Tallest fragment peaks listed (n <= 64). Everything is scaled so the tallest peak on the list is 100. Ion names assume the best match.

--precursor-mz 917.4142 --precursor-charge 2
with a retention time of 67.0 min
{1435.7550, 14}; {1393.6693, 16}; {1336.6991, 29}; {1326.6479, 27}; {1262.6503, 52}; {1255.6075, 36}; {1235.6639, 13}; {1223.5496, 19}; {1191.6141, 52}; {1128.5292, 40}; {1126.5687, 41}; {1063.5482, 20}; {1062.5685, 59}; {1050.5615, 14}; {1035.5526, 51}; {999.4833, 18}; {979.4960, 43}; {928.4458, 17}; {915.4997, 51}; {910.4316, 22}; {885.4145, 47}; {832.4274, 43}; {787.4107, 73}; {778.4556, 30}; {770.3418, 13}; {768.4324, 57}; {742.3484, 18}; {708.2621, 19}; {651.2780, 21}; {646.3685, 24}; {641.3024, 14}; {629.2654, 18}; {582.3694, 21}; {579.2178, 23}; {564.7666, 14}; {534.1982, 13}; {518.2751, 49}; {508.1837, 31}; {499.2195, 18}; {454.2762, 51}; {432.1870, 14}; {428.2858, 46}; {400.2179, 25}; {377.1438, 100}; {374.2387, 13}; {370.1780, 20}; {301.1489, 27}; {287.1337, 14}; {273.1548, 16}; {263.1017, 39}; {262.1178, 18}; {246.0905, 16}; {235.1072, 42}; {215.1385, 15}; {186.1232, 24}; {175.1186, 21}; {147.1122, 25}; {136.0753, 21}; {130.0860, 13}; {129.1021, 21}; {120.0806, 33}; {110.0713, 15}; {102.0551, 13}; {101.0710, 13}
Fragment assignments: 102.0551 [E immonium]; 120.0806 [F immonium]; 175.1186 [y1+]; 235.1072 [a2+]; 263.1017 [b2+]; 377.1438 [b3+]; 454.2762 [y4-CH4SO+]; 508.1837 [b4+]; 518.2751 [y4+]; 579.2178 [b5+]; 582.3694 [y5-CH4SO+]; 646.3685 [y5+]; 708.2621 [b6+]; 768.4324 [y7-CH4SO+]; 832.4274 [y7+]; 885.4145 [prec-CH4SO++]; 915.4997 [y8-CH4SO+]; 979.4960 [y8+]; 1062.5685 [y9-CH4SO+]; 1126.5687 [y9+]; 1191.6141 [y10-CH4SO+]; 1255.6075 [y10+]; 1262.6503 [y11-CH4SO+]; 1326.6479 [y11+]
Sequences that fit:
1. DFNMAEFFGEKPVM[Oxidation]R (prob. 99%)
Formula: C82H120N20O24S2
Calculated mass: 1832.8226 Da
Bonds covered: 10 of 14
From protein: Uncharacterized protein LOC116306116 (LOC116306116, A0A6P8IXB5)
Protein positions: 354-368
Neutral mass: 1832.814 Da

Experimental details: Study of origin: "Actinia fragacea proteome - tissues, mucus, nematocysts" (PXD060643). The material is from Actinia fragacea. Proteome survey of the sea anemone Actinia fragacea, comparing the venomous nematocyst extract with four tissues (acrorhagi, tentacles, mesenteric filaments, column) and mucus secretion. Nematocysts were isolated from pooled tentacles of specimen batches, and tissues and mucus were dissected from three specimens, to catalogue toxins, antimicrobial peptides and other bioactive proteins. Experimental condition: material: nematocysts; extract: SDT buffer protein extract, trypsin digest. Protein cleavage by trypsin. The instrument was Q Exactive HF.